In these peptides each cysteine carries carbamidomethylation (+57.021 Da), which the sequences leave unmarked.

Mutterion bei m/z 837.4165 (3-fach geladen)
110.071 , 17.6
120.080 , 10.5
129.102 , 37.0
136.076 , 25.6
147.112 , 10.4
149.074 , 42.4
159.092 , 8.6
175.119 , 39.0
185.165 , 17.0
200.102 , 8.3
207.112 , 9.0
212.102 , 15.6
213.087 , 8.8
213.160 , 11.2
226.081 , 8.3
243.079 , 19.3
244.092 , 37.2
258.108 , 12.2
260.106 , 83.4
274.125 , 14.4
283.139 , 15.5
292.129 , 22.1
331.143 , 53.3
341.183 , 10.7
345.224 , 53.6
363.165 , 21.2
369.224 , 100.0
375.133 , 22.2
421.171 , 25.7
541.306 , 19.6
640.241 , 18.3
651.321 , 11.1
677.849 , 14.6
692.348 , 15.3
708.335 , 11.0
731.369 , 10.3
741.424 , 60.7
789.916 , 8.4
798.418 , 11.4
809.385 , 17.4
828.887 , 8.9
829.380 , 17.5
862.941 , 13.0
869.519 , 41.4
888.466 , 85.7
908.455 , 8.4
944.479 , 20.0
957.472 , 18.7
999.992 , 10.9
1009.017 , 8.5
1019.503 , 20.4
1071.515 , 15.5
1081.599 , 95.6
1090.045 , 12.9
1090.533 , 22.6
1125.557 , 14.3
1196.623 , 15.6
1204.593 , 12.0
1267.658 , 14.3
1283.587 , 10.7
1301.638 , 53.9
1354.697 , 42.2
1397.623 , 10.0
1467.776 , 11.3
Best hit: ICNYEGPAKIEVDLVTHSDPPR 0.90
Mods: only the fixed ones; Elemental formula: C109H172N30O36S; Mass error: +0.2 ppm; Protein match: Nuclear factor NF-kappa-B p100 subunit (Nfkb2, Q9WTK5); Residues: 82-103; Taxon: Mus musculus; Measured neutral mass: 2509.228 Da; Order not shown by the fragments: I1-C2, N3-L14, H17-D19
Assigned peaks: Imm-H (110.071) | Imm-Y (136.076) | y1 (175.119) | b2 (274.125) | y3 (369.224) | y6 (708.335) | y7 (809.385) | y8 (908.455) | b19^2+ (1071.515)
Probably co-isolated: QDMPNAMPVSELTDK [z=2] - y1 (147.112) | b2 (244.092) | b3 (375.133) | y6 (692.348) | y8 (888.466) | y9 (1019.503) | y11 (1204.593) | y12 (1301.638)

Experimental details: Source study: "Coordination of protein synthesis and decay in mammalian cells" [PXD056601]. Organism: Mus musculus. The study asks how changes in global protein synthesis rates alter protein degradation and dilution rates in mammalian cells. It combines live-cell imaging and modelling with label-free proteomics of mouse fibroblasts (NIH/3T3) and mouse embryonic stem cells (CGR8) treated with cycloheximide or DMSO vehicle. FASP digestion (TCEP reduction, iodoacetamide alkylation, trypsin/LysC), C18 StageTip desalting; nanoLC on 50 cm C18 column, 150 min gradient, Orbitrap Exploris 480, data-dependent HCD acquisition, label-free quantification. The peptides result from digestion with trypsin. Instrument: Orbitrap Exploris 480; fragmentation: HCD.